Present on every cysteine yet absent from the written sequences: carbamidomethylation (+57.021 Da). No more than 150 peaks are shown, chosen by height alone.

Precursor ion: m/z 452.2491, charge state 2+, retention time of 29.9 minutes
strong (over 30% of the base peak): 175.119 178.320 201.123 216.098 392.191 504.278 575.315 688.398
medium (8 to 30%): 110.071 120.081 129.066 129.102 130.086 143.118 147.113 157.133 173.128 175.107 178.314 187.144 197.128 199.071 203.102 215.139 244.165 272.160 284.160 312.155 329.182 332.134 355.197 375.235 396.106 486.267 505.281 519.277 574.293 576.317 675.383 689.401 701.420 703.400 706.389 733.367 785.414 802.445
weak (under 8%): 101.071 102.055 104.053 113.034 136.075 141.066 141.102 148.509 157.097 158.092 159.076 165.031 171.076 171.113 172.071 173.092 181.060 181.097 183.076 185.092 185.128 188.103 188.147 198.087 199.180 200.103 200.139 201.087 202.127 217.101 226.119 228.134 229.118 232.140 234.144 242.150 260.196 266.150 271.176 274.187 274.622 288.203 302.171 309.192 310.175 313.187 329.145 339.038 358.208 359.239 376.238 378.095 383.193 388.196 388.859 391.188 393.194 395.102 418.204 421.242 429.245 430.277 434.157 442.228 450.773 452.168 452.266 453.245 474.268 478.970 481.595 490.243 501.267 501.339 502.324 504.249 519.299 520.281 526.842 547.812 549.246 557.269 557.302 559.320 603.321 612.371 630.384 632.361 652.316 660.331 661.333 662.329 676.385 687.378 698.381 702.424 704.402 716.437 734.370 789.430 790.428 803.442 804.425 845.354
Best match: TNLAESLR
Conf.: confident
Formula: C37H66N12O14
Theoretical neutral mass: 902.4821 Da
Explained intensity: 37%
Bond coverage: 7 of 7
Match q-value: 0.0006
Measured neutral mass: 902.484 Da
Order not shown by the fragments: none
Identified fragments: y5 at 575.315 | y6 at 688.398 | b2 at 216.098 | y4 at 504.278 | y1 at 175.119 | y3 at 375.235 | y5 M+1 at 576.317 | y6 M+1 at 689.401 | b2-NH3 at 199.071 | y4 M+1 at 505.281 | b3 at 329.182 | y7 at 802.445 | y4-H2O at 486.267 | y7-NH3 at 785.414 | b3-NH3 at 312.155 | y3-NH3 at 358.208 | y1-NH3 at 158.092 | b2 M+1 at 217.101 | y2 at 288.203 | y7 M+1 at 803.442 | a2 at 188.103 | b2-H2O at 198.087 | y2-NH3 at 271.176 | b4-NH3 at 383.193 | immonium E at 102.055 | y3 M+1 at 376.238 | y5-H2O at 557.302

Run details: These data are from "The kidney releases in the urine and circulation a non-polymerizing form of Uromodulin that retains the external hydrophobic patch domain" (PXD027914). Recorded for this sample: organism: Homo sapiens; method: Orbitrap Fusion Lumos, trypsin digest, EThcD. Protease for the digest: trypsin. Fragmentation = HCD.